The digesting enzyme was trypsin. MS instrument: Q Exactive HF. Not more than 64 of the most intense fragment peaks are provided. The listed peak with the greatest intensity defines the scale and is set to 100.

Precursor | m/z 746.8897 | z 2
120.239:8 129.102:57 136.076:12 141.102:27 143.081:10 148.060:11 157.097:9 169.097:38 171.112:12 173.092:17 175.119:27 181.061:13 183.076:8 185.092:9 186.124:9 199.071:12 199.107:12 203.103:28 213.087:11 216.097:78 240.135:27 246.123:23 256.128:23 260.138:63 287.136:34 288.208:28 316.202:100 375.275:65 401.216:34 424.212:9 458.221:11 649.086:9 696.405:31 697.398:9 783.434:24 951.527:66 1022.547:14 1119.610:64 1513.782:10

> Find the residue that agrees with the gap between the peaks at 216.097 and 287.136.
The two peaks differ by 71.039; this matches alanine (A), residue mass 71.037.

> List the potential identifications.
SQASPAPASPVVPER, probability 99%

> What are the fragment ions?
175.119 y1+ +R, 401.216 y3+ +PE, 696.405 y6+ +PVV, 783.434 y7+ +S, 951.527 y9+ +PA, 1022.547 y10+ +A, 1119.610 y11+ +P, 216.097 b2+ +SQ, 287.136 b3+ +A, 199.071 b2-NH3+, 240.135 internal-APA, 256.128 internal-ASP